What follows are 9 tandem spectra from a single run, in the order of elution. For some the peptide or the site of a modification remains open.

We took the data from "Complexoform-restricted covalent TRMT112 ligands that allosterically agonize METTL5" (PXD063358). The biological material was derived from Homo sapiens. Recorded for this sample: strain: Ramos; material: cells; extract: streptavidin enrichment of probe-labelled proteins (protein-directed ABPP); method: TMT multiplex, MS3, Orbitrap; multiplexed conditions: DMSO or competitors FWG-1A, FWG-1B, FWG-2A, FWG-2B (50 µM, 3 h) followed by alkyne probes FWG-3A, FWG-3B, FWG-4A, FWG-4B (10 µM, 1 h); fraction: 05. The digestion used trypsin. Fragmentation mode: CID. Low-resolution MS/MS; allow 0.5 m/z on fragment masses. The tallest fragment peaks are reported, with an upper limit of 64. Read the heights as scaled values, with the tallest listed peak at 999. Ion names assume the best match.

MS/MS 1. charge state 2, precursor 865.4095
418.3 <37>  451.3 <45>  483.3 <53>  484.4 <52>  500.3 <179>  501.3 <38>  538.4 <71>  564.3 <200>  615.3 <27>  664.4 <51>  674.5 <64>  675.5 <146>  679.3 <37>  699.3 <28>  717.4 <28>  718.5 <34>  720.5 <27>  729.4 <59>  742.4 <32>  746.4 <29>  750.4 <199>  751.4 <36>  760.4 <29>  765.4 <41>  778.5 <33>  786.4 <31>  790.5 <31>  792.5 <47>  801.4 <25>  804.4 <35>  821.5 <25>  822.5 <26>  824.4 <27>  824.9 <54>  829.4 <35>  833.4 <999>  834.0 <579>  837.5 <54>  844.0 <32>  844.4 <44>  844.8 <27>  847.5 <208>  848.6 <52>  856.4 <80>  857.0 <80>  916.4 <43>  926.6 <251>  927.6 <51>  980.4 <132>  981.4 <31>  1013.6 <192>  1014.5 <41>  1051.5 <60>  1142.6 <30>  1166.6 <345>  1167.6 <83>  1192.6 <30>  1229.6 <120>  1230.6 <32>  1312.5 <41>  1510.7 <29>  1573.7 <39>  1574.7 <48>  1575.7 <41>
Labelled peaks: {"564.3": "y4", "679.3": "y5", "792.5": "y6", "980.4": "y8", "1312.5": "y11", "418.3": "b1", "750.4": "b4", "1051.5": "b7", "1166.6": "b8", "833.4": "b5-H2O", "751.4": "b4 isotope", "981.4": "y8 isotope", "1167.6": "b8 isotope"}
Plausible peptides:
- [TMTpro]-LC[Carbamidomethyl]GDTSLN[Deamidated]NM[Oxidation]QR (45%)
- something unlisted (55%)

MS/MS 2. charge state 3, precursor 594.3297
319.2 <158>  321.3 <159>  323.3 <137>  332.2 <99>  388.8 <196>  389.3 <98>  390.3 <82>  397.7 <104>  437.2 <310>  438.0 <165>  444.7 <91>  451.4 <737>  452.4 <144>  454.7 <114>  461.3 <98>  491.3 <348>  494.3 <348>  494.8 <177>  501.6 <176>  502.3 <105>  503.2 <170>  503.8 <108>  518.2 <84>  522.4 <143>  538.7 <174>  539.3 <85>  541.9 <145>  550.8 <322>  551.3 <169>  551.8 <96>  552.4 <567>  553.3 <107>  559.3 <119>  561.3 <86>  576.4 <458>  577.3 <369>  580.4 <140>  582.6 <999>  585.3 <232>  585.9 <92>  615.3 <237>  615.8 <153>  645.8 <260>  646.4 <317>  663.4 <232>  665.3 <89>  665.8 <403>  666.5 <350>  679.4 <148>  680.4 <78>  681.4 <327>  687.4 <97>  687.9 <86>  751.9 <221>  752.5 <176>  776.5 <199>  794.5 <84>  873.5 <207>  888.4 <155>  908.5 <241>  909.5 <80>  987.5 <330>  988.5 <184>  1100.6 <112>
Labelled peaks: {"451.4": "y1", "552.4": "y2", "681.4": "y3", "794.5": "y4", "397.7": "y4++", "518.2": "b4", "646.4": "b5", "888.4": "b7", "444.7": "b7++", "987.5": "b8", "494.3": "b8++", "1100.6": "b9", "550.8": "b9++", "615.3": "b10++", "665.8": "b11++", "663.4": "y3-H2O", "776.5": "y4-H2O", "541.9": "b9-H2O++", "452.4": "y1 isotope", "553.3": "y2 isotope", "988.5": "b8 isotope"}
Plausible peptides:
- FLEQQNQVLETK[TMTpro] (99%)
Explained intensity: 39%
Cleavages seen: 7 of 11

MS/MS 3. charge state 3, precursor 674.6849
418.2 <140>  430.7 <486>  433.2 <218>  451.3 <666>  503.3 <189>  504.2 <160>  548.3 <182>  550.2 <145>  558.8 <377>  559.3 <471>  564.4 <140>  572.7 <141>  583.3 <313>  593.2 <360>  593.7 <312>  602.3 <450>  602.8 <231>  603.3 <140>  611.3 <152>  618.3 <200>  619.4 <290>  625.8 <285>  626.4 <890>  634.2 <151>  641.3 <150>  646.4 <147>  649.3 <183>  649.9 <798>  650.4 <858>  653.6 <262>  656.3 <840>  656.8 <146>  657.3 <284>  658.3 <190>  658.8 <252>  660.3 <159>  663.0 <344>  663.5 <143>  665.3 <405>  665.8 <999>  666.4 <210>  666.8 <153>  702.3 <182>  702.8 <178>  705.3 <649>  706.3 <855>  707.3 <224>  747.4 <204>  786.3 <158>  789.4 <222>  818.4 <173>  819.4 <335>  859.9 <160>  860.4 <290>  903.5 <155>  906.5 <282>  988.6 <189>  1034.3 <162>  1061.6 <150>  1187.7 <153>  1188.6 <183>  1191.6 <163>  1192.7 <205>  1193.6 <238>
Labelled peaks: {"504.2": "y4", "619.4": "y5", "706.3": "y6", "819.4": "y7", "906.5": "y8", "747.4": "b4", "988.6": "b6", "559.3": "b7++", "602.8": "b8++", "859.9": "b13++", "649.9": "b9-H2O++", "433.2": "y3 or b1", "707.3": "y6 isotope"}
Plausible peptides:
- [TMTpro]-QISNLQQSISDAEQ[Deamidated]R (85%)
- something unlisted (15%)
Explained intensity: 23%
Cleavages seen: 8 of 14
Organism: Homo sapiens

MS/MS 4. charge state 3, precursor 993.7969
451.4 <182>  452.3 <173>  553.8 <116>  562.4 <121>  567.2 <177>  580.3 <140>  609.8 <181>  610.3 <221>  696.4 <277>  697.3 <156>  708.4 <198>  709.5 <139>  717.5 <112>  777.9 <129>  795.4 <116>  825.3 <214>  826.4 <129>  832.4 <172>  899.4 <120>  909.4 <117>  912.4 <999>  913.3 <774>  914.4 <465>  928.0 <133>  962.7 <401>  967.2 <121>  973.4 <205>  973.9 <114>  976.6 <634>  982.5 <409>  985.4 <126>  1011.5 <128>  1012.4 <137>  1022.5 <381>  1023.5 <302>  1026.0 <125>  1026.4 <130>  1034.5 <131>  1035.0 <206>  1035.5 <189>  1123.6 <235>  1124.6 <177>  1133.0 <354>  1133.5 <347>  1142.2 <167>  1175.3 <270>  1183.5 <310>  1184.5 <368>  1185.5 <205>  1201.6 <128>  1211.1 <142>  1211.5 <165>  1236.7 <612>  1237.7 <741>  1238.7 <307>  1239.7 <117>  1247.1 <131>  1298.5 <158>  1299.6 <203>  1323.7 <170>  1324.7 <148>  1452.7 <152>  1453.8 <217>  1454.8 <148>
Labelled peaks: {"567.2": "y5", "696.4": "y6", "825.3": "y7", "912.4": "y8", "1011.5": "y9", "1183.5": "y11", "1298.5": "y12", "580.3": "b2", "708.4": "b4", "795.4": "b5", "909.4": "b6", "1022.5": "b7", "1123.6": "b8", "1236.7": "b9", "1323.7": "b10", "1452.7": "b11", "899.4": "b14++", "1035.0": "b17++", "562.4": "b2-H2O", "832.4": "b13-H2O++", "1133.5": "b19-H2O++", "697.3": "y6 isotope", "826.4": "y7 isotope", "1023.5": "b7 isotope", "1124.6": "b8 isotope", "1324.7": "b10 isotope"}
Plausible peptides:
- [TMTpro]-FQGASNLTLSETQN[Deamidated]GDVSEETM[Oxidation]GSR (90%)
Explained intensity: 41%
Cleavages seen: 16 of 24
Organism: Homo sapiens

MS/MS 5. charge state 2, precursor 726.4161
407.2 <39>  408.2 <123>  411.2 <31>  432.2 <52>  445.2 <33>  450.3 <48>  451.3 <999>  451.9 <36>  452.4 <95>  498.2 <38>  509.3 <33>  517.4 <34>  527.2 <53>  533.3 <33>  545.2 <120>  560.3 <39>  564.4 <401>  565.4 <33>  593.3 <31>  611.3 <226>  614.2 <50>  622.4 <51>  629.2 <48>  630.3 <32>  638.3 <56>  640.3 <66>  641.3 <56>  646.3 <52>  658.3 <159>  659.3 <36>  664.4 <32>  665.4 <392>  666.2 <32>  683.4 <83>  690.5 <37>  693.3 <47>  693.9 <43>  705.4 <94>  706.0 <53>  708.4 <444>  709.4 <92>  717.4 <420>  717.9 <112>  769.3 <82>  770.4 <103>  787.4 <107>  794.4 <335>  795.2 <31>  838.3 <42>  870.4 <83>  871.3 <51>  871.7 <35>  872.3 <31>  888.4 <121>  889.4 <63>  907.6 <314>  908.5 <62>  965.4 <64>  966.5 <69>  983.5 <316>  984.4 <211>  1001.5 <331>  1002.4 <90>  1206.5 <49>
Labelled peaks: {"451.3": "y1", "564.4": "y2", "665.4": "y3", "794.4": "y4", "907.6": "y5", "432.2": "b4", "545.2": "b5", "658.3": "b6", "787.4": "b7", "888.4": "b8", "1001.5": "b9", "527.2": "b5-H2O", "640.3": "b6-H2O", "769.3": "b7-H2O", "770.4": "b7-NH3", "870.4": "b8-H2O", "983.5": "b9-H2O", "717.4": "prec-H2O++", "565.4": "y2 isotope", "659.3": "b6 isotope", "871.3": "b8-H2O isotope", "889.4": "b8 isotope", "908.5": "y5 isotope", "984.4": "b9-H2O isotope", "1002.4": "b9 isotope"}
Plausible peptides:
- TNTDILETLK[TMTpro] (99%)
Explained intensity: 66%
Cleavages seen: 6 of 9
Organism: Homo sapiens

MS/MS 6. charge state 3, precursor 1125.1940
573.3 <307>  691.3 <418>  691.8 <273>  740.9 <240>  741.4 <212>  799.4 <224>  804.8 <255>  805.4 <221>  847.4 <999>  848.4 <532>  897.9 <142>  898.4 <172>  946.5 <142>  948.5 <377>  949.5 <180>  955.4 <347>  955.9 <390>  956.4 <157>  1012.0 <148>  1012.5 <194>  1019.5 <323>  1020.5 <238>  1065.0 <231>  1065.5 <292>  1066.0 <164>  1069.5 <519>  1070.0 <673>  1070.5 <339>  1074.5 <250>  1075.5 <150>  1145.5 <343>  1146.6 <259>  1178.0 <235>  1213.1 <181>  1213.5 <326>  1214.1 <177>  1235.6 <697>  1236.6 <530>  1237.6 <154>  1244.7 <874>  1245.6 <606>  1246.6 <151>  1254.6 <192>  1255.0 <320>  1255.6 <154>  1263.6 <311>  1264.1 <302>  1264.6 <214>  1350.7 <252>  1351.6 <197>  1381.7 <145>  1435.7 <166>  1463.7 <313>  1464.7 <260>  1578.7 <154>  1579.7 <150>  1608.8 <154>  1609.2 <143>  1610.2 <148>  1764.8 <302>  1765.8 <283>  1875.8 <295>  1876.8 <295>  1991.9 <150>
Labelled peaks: {"847.4": "y7", "948.5": "y8", "1019.5": "y9", "1235.6": "y11", "1350.7": "y12", "1463.7": "y13", "1578.7": "y14", "1764.8": "y16", "1991.9": "y18", "1065.0": "y19++", "799.4": "b4", "1074.5": "b6", "1145.5": "b7", "573.3": "b7++", "1244.7": "b8", "1381.7": "b9", "691.3": "b9++", "740.9": "b10++", "1608.8": "b11", "804.8": "b11++", "897.9": "b13++", "955.9": "b14++", "1012.0": "b15++", "1069.5": "b16++", "1178.0": "b18++", "1213.5": "b19++", "1263.6": "b20++", "1435.7": "b23++", "1875.8": "y17-NH3", "1254.6": "b20-H2O++", "946.5": "b5 or b14-H2O++", "848.4": "y7 isotope", "949.5": "y8 isotope", "1020.5": "y9 isotope", "1075.5": "b6 isotope", "1146.6": "b7 isotope", "1236.6": "y11 isotope", "1245.6": "b8 isotope", "1351.6": "y12 isotope", "1464.7": "y13 isotope", "1579.7": "y14 isotope", "1765.8": "y16 isotope", "1876.8": "y17-NH3 isotope"}
Plausible peptides:
- [TMTpro]-YC[Carbamidomethyl]GNFQAVHVQGEDLDSEATPFVAEER at M+1 (80%)
- [TMTpro]-YC[Carbamidomethyl]GNFQAVHVQ[Deamidated]GEDLDSEATPFVAEER (5%)
Organism: Homo sapiens

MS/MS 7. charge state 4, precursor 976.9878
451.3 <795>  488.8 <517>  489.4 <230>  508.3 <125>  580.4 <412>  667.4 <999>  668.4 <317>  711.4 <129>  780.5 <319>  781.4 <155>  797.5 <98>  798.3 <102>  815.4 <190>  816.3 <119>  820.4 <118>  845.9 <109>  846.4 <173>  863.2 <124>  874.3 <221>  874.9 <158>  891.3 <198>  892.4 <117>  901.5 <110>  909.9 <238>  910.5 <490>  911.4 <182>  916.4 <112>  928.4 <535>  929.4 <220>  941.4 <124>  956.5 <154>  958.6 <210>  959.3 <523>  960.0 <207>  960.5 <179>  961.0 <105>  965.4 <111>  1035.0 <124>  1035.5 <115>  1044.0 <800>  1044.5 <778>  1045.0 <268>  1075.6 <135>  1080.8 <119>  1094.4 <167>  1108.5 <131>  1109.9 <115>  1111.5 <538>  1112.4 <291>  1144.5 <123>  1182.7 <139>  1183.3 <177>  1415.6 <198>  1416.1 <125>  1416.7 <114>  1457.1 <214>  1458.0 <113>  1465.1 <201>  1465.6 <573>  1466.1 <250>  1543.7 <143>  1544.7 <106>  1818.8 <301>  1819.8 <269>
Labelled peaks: {"451.3": "y1", "580.4": "y2", "667.4": "y3", "780.5": "y4", "488.8": "y6++", "1075.6": "y7", "916.4": "y14++", "960.0": "y15++", "1044.0": "y17++", "1108.5": "y19++", "815.4": "b8", "928.4": "b9", "1415.6": "b14", "1543.7": "b15", "845.9": "b16++", "874.3": "b17++", "1818.8": "b18", "909.9": "b18++", "1094.4": "b22++", "1416.1": "b28++", "1465.6": "b29++", "1035.0": "y17-H2O++", "798.3": "b8-NH3", "958.6": "b19++ or y6-H2O", "668.4": "y3 isotope", "781.4": "y4 isotope", "816.3": "b8 isotope", "929.4": "b9 isotope", "1544.7": "b15 isotope", "1819.8": "b18 isotope"}
Plausible peptides:
- NGQESGLEIGTDTIQFGAPASNGNENEVVPVLSEK[TMTpro] (90%)
Explained intensity: 56%
Cleavages seen: 16 of 34
Organism: Homo sapiens

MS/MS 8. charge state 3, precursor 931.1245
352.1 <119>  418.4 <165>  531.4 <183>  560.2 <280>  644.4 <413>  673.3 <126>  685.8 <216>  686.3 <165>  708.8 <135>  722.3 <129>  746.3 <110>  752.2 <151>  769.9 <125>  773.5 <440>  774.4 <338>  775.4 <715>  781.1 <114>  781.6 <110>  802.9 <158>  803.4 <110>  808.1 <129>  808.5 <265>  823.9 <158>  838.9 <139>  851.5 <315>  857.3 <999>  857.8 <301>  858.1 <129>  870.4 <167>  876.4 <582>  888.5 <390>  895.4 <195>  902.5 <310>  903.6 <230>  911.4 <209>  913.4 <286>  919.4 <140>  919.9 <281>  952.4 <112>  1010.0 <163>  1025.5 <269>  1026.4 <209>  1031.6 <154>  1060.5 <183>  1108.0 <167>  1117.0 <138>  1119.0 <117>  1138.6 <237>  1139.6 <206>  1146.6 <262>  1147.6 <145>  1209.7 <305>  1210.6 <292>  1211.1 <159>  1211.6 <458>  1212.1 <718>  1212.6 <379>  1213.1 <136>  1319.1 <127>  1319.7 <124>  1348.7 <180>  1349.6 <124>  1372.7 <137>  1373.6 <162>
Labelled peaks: {"560.2": "y5", "673.3": "y6", "774.4": "y7", "911.4": "y8", "1025.5": "y9", "1138.6": "y10", "1372.7": "y12", "722.3": "y13++", "823.9": "y15++", "418.4": "b1", "531.4": "b2", "644.4": "b3", "773.5": "b4", "902.5": "b5", "1031.6": "b6", "1146.6": "b7", "1348.7": "b9", "1060.5": "b16++", "1117.0": "b17++", "1010.0": "y18++ or b15++", "1209.7": "b19++ or y11", "903.6": "b5 isotope", "1026.4": "y9 isotope", "1139.6": "y10 isotope", "1147.6": "b7 isotope", "1349.6": "b9 isotope"}
Plausible peptides:
- [TMTpro]-LLLEEEDSDAYALNHTLSVEGF + a sodium ion in place of a proton (+21.982 Da) (site open) (90%)
Organism: Homo sapiens

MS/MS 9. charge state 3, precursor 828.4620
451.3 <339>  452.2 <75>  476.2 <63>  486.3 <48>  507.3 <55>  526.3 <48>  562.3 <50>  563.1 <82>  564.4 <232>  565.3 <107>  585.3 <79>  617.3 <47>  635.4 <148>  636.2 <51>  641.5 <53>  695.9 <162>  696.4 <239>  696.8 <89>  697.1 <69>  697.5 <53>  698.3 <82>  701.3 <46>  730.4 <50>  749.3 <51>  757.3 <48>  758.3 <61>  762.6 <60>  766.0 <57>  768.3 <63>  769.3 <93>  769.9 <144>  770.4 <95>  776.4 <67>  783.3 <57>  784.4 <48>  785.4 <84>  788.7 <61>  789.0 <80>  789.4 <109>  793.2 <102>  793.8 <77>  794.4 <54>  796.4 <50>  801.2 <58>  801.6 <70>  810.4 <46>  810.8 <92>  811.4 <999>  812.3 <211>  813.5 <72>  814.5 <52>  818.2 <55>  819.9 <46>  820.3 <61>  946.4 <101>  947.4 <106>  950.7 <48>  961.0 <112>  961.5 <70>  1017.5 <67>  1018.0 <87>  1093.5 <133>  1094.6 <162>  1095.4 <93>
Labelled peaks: {"451.3": "y1", "564.4": "y2", "635.4": "y3", "950.7": "y6", "696.4": "y10++", "769.9": "y11++", "617.3": "b5", "946.4": "b8", "1093.5": "b9", "452.2": "y1 isotope", "565.3": "y2 isotope"}
Plausible peptides:
- ELFVQSEIFPLETPAFAIK[TMTpro] (90%)
Explained intensity: 25%
Cleavages seen: 7 of 18
Organism: Homo sapiens